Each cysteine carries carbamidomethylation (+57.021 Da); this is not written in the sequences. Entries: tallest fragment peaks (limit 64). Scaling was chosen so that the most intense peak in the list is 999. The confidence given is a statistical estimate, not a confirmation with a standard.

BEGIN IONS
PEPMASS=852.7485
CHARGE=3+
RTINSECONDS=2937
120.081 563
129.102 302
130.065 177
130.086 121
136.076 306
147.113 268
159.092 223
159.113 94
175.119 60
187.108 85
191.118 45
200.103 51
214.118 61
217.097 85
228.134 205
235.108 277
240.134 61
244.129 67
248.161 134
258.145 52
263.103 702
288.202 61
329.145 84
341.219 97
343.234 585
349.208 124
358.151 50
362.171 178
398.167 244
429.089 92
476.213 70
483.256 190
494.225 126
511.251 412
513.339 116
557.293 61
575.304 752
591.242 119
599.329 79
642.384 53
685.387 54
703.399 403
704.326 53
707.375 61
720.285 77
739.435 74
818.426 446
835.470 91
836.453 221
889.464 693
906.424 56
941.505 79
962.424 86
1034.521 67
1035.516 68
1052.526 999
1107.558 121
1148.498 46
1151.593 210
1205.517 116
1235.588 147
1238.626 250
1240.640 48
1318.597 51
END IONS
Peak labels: 120.08 immonium F; 129.10 y1-H2O; 130.09 y1-NH3; 136.08 immonium Y; 147.11 y1; 159.09 immonium W; 159.11 internal SV-CO; 187.11 internal SV; 214.12 internal VN; 235.11 a2; 240.13 internal EK-H2O; 244.13 internal DK; 248.16 y2; 258.15 internal EK; 263.10 b2; 329.15 internal DVN; 349.21 y3; 358.15 internal NWG; 362.17 b3; 476.21 b4; 557.29 y5-H2O; 575.30 y5; 591.24 b5; 685.39 y6-H2O; 703.40 y6; 720.29 b6; 818.43 y7; 889.46 y8; 962.42 b8; 1034.52 y9-H2O; 1035.52 y9-H2O M+1; 1052.53 y9; 1148.50 b9; 1151.59 y10; 1205.52 b10; 1238.63 y11; 1318.60 b11
Plausible peptides:
#1 FDVNDEKNWGLSVYADKPETTK: secure, 99%
Modifications: none
Chemical formula: C114H170N28O39
Monoisotopic mass: 2555.2180 Da
Matched intensity: 70%
Source protein: Alpha-1-acid glycoprotein 1 (ORM1, P02763)
Protein's organism: Homo sapiens
Order taken from the database: F1-D2, K7-N8, P18-E19

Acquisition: Sample organism: Homo sapiens. Fragmentation was done with HCD.